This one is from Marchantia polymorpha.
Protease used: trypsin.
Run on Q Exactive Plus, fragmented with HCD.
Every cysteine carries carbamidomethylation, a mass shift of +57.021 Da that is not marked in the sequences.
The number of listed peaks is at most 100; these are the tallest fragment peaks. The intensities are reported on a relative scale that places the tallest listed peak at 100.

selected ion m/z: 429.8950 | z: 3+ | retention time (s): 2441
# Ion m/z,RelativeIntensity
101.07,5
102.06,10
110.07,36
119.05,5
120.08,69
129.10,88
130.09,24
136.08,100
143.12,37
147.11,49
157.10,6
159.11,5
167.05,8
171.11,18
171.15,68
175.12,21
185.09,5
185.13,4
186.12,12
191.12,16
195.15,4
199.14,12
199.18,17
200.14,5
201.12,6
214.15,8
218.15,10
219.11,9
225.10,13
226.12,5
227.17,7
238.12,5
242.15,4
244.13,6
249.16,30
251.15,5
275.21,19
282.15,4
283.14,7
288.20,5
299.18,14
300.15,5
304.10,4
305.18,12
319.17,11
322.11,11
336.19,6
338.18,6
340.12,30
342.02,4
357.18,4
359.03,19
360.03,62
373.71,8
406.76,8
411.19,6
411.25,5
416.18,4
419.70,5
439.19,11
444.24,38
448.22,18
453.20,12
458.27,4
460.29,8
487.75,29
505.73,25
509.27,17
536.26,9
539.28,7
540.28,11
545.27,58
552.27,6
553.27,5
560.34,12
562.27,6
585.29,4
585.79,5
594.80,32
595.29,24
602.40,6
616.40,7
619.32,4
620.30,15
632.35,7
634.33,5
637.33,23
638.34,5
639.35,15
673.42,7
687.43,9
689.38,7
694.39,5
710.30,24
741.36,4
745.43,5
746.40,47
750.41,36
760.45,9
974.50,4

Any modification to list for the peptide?
No modifications to list.

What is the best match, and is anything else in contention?
VVDSHIQGFSAK (confidence 99%)

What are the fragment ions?
m/z 129.10: y1-H2O
m/z 120.08: F immonium
m/z 171.15: a2
m/z 545.27: y10²⁺
m/z 147.11: y1
m/z 444.24: y8²⁺
m/z 750.41: y7
m/z 110.07: H immonium
m/z 594.80: y11²⁺
m/z 340.12: DSH internal
m/z 487.75: y9²⁺
m/z 130.09: y1-NH3
m/z 637.33: y6
m/z 509.27: y5
m/z 620.30: y6-NH3
m/z 199.14: b2
m/z 453.20: DSHI internal
m/z 305.18: y3
m/z 322.11: DSH-H2O internal
m/z 319.17: y6²⁺
m/z 439.19: VDSH internal
m/z 218.15: y2
m/z 536.26: y10-H2O²⁺
m/z 201.12: y2-NH3
m/z 338.18: SHI internal
m/z 585.79: y11-H2O²⁺
m/z 101.07: Q immonium
m/z 200.14: y2-H2O
m/z 619.32: y6-H2O
m/z 974.50: y9

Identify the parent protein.
Rieske domain-containing protein (Mp_6g13750, A0AAF6BRS0), residues 298 to 309 (shared; other genes: 1).